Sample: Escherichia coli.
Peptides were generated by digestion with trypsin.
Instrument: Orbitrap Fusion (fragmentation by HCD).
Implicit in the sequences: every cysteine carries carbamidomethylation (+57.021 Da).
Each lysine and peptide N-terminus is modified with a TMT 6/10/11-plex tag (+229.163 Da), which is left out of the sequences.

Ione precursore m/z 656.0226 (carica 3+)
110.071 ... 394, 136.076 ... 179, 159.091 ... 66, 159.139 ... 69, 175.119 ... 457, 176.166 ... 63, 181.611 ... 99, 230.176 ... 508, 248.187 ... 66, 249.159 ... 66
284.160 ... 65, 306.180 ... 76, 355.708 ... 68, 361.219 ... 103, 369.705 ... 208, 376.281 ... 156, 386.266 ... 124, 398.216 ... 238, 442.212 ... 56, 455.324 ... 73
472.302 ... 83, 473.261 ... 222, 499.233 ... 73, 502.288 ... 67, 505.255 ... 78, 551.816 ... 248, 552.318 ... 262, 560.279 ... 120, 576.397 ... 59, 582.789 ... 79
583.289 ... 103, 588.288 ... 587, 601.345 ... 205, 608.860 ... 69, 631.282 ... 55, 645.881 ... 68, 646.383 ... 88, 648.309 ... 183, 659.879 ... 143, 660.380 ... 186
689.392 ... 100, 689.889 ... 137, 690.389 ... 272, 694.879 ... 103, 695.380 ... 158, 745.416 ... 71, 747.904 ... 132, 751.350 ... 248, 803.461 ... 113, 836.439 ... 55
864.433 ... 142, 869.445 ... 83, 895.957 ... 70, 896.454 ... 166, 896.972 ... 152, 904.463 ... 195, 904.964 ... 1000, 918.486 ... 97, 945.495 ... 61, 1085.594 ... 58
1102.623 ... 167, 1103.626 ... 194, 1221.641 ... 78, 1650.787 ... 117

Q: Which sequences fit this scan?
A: GADDYLPKPFNDR
Probability correct: 99%

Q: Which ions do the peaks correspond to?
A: 136.08 -> imm(Y), 175.12 -> y1, 473.26 -> b3, 551.82 -> y7^2+, 552.32 -> y7^2+ 13C, 588.29 -> b4, 631.28 -> y5-NH3, 648.31 -> y5, 659.88 -> b8^2+, 660.38 -> b8^2+ 13C, 689.89 -> y9^2+, 751.35 -> b5, 836.44 -> a6, 864.43 -> b6, 896.45 -> b12^2+, 1085.59 -> y7-NH3, 1102.62 -> y7, 1103.63 -> y7 13C

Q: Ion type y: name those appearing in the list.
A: y1, y5, y7 and y9.